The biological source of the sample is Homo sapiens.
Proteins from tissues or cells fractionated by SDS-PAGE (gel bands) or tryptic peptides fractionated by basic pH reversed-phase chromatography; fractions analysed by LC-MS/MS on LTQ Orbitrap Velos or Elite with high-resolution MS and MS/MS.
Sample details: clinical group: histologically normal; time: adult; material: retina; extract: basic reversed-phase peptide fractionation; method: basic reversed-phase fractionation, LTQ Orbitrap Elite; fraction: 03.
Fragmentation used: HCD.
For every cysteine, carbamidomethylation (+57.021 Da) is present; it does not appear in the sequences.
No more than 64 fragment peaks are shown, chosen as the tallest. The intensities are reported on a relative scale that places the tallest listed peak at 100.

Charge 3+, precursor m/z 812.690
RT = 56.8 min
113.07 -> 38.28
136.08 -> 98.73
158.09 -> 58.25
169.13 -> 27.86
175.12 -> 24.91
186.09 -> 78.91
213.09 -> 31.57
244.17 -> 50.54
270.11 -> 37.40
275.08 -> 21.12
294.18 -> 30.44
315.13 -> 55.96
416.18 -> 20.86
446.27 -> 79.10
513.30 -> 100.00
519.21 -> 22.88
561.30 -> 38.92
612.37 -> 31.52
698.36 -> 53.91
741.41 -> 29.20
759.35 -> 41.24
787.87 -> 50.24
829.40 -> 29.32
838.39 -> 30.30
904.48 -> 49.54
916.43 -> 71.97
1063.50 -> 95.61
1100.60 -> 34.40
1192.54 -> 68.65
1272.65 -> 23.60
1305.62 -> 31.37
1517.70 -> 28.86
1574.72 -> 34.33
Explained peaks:
- y1, 175.12
- y4, 446.27
- y5, 561.30
- y6, 698.36
- y7, 829.40
- y8, 916.43
- y9, 1063.50
- y10, 1192.54
- y11, 1305.62
- y13, 1517.70
- y13^2+, 759.35
- y14, 1574.72
- y14^2+, 787.87
- y15^2+, 838.39
- b2, 186.09
- b3, 315.13
- b4, 416.18
- a2, 158.09
- int(PD), 213.09
- int(GPD), 270.11
- int(CN), 275.08
Possible sequences:
- NAETCNATGPDLEFSMHDGTIR (prob. 99%)
Mods: only the fixed ones | Theoretical neutral mass: 2435.0482 Da | Intensity explained: 65% | Bonds covered: 15 of 21
Looks chimeric with: GMYDGPVYEVPATPK (2+), giving y2 244.17, y5 513.30, y6 612.37, y7 741.41, y8 904.48, y10 1100.60, y12 1272.65